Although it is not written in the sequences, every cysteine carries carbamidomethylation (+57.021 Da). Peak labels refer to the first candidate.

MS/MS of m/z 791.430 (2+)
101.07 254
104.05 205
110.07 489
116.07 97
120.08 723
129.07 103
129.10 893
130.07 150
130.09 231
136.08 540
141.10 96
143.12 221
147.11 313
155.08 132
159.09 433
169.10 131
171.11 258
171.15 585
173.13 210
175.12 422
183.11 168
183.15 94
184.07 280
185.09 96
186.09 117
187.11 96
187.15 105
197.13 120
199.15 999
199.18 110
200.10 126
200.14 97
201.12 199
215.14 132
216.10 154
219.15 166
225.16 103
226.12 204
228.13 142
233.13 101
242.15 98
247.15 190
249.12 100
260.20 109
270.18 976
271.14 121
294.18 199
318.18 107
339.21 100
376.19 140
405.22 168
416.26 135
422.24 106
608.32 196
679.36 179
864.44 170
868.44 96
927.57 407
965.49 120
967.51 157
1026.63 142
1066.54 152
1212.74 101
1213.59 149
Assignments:
- y1 +K, 147.11
- y2 +F, 294.18
- y3 +Q, 422.24
- y4 +W, 608.32
- y5 +A, 679.36
- y7 +GQ, 864.44
- y8 +T, 965.49
- y9 +T, 1066.54
- b2 +VV, 199.15
- b3 +A, 270.18
- y1-H2O, 129.10
- y1-NH3, 130.09
- y3-NH3, 405.22
- a2, 171.15
- int. AVF, 318.18
- imm. Q, 101.07
- imm. F, 120.08
- imm. W, 159.09
Top hit: VVAVFTTGQAWQFK
Est. probability: 90%
Next best: none
Molecular formula: C76H112N18O19; Theoretical neutral mass: 1580.8351 Da; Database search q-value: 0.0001; Source protein: Cell division control protein 73 C-terminal domain-containing protein (NCU16790, V5IND2); Protein's organism: Neurospora crassa; Order not fixed by the main ion series: V4-F5, G8-Q9

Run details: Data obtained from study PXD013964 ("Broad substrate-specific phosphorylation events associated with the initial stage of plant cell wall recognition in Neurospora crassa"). Origin (species): Neurospora crassa. Recorded for this sample: strain: FGSC 2489; genotype: wild type; medium: Vogel's salts, pre-grown on 2% sucrose; treatment: D-galacturonic acid + L-rhamnose; dose: 1 mM each; time: 2 minute. Proteins were digested with trypsin. Acquisition was done on Q Exactive.